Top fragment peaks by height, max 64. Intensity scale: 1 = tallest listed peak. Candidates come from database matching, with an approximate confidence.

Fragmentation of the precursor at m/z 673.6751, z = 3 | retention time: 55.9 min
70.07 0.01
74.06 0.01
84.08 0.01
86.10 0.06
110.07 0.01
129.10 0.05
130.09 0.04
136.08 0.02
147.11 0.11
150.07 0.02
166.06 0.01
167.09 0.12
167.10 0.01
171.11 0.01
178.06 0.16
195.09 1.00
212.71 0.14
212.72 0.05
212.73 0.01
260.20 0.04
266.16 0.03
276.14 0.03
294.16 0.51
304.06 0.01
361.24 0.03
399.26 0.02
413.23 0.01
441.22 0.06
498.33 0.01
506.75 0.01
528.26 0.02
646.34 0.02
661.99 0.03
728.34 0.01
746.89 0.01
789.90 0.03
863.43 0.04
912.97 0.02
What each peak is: y1 +K = 147.11 | y1(2+) = 74.06 | y2 +L = 260.20 | y3 +T = 361.24 | y11(2+) = 646.34 | y14(2+) +SAE = 789.90 | y15(2+) +F = 863.43 | y16(2+) +V = 912.97 | b2 +GH = 195.09 | b3 +V = 294.16 | b4 +F = 441.22 | b5 +S = 528.26 | b7 +AE = 728.34 | b9(2+) +QR = 506.75 | y1-18 = 129.10 | y1-17 = 130.09 | b3-18 = 276.14 | a2 = 167.09 | a3 = 266.16 | a4 = 413.23 | immonium P = 70.07 | immonium K-17 = 84.08 | immonium L/I = 86.10 | immonium H = 110.07 | immonium Y = 136.08
Rank 1: GHVFSAEQRPGTPMYTLK - confident, 99%
Modified residues: none
Mass error: -0.5 ppm
Explained intensity: 82%
Bond coverage: 9 of 17
Protein: Elongation factor 2 (CNAG_06840, J9VJJ6)

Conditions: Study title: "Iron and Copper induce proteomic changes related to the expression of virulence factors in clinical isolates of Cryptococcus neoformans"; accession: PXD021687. Source species: Cryptococcus neoformans VNI. Protease used: trypsin. Instrument: Q Exactive HF.